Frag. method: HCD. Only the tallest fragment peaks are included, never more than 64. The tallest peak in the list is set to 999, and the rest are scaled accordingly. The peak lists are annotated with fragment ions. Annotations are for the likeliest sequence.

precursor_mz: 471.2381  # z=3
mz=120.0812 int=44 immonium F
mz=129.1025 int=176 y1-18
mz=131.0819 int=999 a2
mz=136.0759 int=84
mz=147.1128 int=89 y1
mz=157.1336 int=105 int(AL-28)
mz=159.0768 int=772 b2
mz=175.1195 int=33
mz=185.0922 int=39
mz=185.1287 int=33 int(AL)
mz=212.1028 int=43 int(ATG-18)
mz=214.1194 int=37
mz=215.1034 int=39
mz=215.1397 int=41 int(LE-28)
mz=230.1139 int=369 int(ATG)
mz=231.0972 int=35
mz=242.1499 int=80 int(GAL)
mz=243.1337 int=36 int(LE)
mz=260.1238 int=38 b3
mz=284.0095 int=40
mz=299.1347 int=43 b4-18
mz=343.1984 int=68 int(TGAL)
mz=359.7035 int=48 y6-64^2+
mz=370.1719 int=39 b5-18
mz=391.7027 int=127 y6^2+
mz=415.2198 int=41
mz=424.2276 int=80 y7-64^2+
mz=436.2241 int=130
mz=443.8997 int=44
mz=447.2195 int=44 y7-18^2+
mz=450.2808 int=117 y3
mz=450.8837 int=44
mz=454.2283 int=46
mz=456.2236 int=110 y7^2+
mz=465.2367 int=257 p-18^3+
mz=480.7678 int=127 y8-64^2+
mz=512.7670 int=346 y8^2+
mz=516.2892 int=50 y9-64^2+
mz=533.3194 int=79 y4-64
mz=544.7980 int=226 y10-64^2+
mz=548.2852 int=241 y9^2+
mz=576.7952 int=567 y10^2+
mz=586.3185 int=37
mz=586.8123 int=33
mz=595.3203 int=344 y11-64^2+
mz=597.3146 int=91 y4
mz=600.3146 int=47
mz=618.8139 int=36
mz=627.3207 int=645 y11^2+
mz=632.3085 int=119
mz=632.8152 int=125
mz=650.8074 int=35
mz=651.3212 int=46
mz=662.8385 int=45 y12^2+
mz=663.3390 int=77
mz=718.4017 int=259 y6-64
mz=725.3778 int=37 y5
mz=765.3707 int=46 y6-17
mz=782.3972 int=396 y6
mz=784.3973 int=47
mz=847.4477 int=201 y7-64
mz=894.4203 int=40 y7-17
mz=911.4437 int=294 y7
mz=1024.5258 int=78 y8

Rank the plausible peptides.
SATGALEGQM[+15.9949]FRK (confidence 99%)

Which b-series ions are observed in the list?
b2 and b3.

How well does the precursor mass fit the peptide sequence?
Against the calculated m/z of 471.2381, the error is -0.1 ppm.